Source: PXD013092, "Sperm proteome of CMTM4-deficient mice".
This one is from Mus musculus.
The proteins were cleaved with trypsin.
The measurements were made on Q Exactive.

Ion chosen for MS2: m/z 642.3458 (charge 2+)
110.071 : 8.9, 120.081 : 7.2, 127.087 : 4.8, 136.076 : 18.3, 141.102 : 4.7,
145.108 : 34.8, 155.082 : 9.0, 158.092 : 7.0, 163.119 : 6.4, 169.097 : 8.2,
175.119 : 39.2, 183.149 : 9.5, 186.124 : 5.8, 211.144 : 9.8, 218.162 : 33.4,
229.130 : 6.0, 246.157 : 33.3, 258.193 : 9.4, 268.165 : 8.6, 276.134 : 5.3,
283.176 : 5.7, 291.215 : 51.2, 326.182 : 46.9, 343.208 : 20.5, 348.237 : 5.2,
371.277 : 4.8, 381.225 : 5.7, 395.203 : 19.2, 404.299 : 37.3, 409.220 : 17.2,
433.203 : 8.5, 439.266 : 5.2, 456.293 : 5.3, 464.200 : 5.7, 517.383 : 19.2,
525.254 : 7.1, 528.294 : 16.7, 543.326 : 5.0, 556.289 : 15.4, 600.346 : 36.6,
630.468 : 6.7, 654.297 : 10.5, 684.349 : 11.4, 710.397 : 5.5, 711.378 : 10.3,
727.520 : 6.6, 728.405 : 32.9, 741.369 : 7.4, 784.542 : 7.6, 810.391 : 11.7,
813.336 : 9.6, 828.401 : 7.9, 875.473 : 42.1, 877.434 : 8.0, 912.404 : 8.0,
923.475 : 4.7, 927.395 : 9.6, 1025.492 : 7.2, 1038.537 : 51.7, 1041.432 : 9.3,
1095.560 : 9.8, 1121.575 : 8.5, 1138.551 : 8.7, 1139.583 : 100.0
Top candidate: (itraq4)-TYFQGSLPAR (confident, 99%)
Chemical formula: C56[13C]3H90N15[15N]O16; Share of listed intensity explained: 57%; Cleavages seen: 9 of 9; Species: Mus musculus
Peak labels:
| m/z | ion |
|---|---|
| 175.119 | y1 |
| 343.208 | y3 |
| 456.293 | y4 |
| 543.326 | y5 |
| 600.346 | y6 |
| 728.405 | y7 |
| 875.473 | y8 |
| 246.157 | b1 |
| 409.220 | b2 |
| 556.289 | b3 |
| 684.349 | b4 |
| 741.369 | b5 |
| 828.401 | b6 |
| 1038.537 | b8 |
| 158.092 | y1-NH3 |
| 229.130 | y2-NH3 |
| 326.182 | y3-NH3 |
| 439.266 | y4-NH3 |
| 710.397 | y7-H2O |
| 711.378 | y7-NH3 |
| 810.391 | b6-H2O |
| 923.475 | b7-H2O |
| 218.162 | a1 |
| 381.225 | a2 |
| 528.294 | a3 |
| 141.102 | int PA-CO |
| 169.097 | int PA |
| 183.149 | int LP-CO |
| 211.144 | int LP |
| 276.134 | int FQ |
| 120.081 | immonium F |
| 136.076 | immonium Y |
| 145.108 | intact tag |